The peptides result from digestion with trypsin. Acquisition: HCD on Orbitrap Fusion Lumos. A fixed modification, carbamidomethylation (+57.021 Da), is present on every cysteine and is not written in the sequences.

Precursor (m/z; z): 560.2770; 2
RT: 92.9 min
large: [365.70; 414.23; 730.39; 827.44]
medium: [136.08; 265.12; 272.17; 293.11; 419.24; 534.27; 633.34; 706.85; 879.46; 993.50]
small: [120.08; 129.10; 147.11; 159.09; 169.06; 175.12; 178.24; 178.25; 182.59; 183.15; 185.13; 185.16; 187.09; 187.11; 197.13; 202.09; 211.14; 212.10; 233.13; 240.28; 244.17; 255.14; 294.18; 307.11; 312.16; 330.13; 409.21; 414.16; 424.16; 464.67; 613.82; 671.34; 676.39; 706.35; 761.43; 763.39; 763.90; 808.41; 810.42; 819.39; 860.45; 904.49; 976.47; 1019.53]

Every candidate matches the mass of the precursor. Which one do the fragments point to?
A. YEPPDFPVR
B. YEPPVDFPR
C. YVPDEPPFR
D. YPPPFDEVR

Option B: YEPPVDFPR. Matched ions (b and y): 7 for A, 10 for B, 2 for C and 1 for D.

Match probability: 0.99
Explained peaks: [(120.08, "Imm-F"), (136.08, "Imm-Y"), (175.12, "y1"), (197.13, "internal PV"), (255.14, "y2-NH3"), (265.12, "a2"), (272.17, "y2"), (293.11, "b2"), (294.18, "internal PPV"), (312.16, "internal PVD"), (365.70, "y6++"), (414.23, "y7++"), (419.24, "y3"), (534.27, "y4"), (633.34, "y5"), (730.39, "y6"), (810.42, "y7-NH3"), (827.44, "y7")]